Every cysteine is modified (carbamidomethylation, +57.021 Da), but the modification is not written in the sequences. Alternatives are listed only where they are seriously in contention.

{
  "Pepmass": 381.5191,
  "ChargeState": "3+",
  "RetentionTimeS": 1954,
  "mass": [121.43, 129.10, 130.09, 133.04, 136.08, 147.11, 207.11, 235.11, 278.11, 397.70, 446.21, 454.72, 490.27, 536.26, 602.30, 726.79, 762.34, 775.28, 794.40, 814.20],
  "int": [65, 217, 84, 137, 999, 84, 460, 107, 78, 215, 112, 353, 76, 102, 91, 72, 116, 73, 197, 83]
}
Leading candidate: AYNPRSFCK (very high)
PTMs: only the fixed ones | Theoretical neutral mass: 1141.5339 Da | Share of listed intensity explained: 84% | Precursor neutral mass: 1141.535 Da | Residues whose order the peaks leave open: P4-R5, S6-C8
Fragment matches: y1-H2O 129.10, y1-NH3 130.09, immonium C(cam) 133.04, immonium Y 136.08, y1 147.11, a2 207.11, b2 235.11, int. YN 278.11, y6++ 397.70, y7++ 454.72, y8++ 536.26, b5 602.30, y6 794.40

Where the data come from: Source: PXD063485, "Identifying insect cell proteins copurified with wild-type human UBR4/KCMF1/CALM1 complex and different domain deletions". Organism(s): Trichoplusia ni. Sample conditions: strain: High Five cells; material: purified recombinant human UBR4/KCMF1/CALM1 complex with copurified insect proteins; extract: HisTrap affinity and size-exclusion purification. Proteins were cut into peptides with trypsin. The spectra come from Orbitrap Exploris 480, and fragmentation was by HCD.